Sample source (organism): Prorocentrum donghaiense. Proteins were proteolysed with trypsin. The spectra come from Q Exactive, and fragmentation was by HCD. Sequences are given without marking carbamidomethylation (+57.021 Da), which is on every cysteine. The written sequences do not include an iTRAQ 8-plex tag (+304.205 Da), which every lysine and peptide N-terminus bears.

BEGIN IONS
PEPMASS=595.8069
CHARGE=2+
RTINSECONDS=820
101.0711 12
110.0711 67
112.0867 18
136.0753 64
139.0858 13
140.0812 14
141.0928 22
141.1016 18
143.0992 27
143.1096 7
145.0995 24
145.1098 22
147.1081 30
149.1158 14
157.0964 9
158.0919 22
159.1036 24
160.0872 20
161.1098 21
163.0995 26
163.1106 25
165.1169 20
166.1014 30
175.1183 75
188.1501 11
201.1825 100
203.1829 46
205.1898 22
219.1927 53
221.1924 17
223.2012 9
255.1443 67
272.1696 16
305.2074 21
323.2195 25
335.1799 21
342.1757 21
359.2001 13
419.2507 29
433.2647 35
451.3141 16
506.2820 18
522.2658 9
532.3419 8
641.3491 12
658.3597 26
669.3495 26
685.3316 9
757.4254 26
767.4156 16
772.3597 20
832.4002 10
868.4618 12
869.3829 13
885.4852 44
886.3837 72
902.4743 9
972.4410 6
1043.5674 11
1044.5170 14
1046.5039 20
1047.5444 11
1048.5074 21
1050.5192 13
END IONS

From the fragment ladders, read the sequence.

The precursor has m/z 595.8069 and charge 2+, which gives a neutral mass of 1189.599 Da.

y series, read from the C-terminus, beginning at water plus a proton (19.018):
y1 175.1183: +156.1005 = R
y2 272.1696: +97.0513 = P
y3 359.2001: +87.0305 = S
y4 522.2658: +163.0657 = Y
y5 685.3316: +163.0658 = Y
y6 772.3597: +87.0281 = S
From the last y ion to the whole peptide (MH+): 418.25 = N with the terminal +304.21

From a start of one proton (1.007), the b ions read from the N-terminal end:
b1 419.2507: +418.2434 = N with the terminal +304.21
b2 506.2820: +87.0313 = S
b3 669.3495: +163.0675 = Y
b4 832.4002: +163.0507 = Y
MH+ minus water minus the last b ion: 340.20 = residues left unassigned

NSYYSPR is the matched peptide, and its calculated mass is 1189.603 Da.

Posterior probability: 0.99
Fragment assignments:
ion	m/z
y_1+	175.1183
y_2+	272.1696
y_3+	359.2001
y_4+	522.2658
y_5+	685.3316
y_6+	772.3597
b_1+	419.2507
b_2+	506.2820
b_3+	669.3495
b_4+	832.4002
y_1-NH3+	158.0919
y_2-NH3+	255.1443
y_3-NH3+	342.1757
a_3+	641.3491
imm(R-NH3)	112.0867
imm(Y)	136.0753